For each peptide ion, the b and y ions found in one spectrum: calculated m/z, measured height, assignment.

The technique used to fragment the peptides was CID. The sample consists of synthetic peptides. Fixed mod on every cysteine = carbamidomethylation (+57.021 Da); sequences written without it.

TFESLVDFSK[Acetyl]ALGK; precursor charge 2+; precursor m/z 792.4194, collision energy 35
249.12	4	b_2
317.22	11	y_3
378.17	7	b_3
388.26	15	y_4
465.20	3	b_4
558.36	22	y_5
560.32	22	y_10(2+)
578.28	21	b_5
645.39	30	y_6
668.36	14	y_12(2+)
677.35	28	b_6
719.37	1	b_13(2+)
741.90	2	y_13(2+)
907.49	100	y_8
939.45	12	b_8
1006.56	94	y_9
1026.48	9	b_9
1119.64	12	y_10
1196.58	10	b_10
1206.67	21	y_11
1267.62	14	b_11
1335.72	13	y_12
1380.70	50	b_12
1437.73	10	b_13

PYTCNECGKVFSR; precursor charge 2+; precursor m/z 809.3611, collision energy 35
261.12	6	b_2
262.15	8	y_2
362.17	7	b_3
409.22	33	y_3
508.29	29	y_4
522.20	3	b_4
548.76	4	y_9(2+)
628.78	14	y_10(2+)
636.24	9	b_5
678.79	6	b_11(2+)
679.30	100	y_11(2+)
693.40	19	y_6
722.31	2	b_12(2+)
760.83	43	y_12(2+)
765.29	15	b_6
853.43	37	y_7
925.32	3	b_7
982.48	20	y_8
1096.52	26	y_9
1110.43	15	b_9
1209.50	18	b_10
1256.55	18	y_10
1356.57	13	b_11
1357.60	28	y_11
1443.60	5	b_12
1520.66	2	y_12

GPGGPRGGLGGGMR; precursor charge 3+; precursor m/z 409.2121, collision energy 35
155.08	9	b_2
175.12	3	y_1
212.10	3	b_3
239.12	4	y_5(2+)
261.64	3	b_6(2+)
269.12	7	b_4
290.15	2	b_7(2+)
295.66	2	y_6(2+)
306.16	3	y_2
318.66	1	b_8(2+)
324.17	2	y_7(2+)
352.68	3	y_8(2+)
363.18	8	y_3
366.18	10	b_5
375.21	14	b_9(2+)
403.72	41	b_10(2+)
420.20	6	y_4
430.73	2	y_9(2+)
432.23	2	b_11(2+)
477.22	19	y_5
479.26	24	y_10(2+)
507.77	20	y_11(2+)
522.28	2	b_6
526.26	2	b_13(2+)
536.28	100	y_12(2+)
584.80	1	y_13(2+)
590.31	2	y_6
636.32	2	b_8
647.33	3	y_7
749.41	4	b_9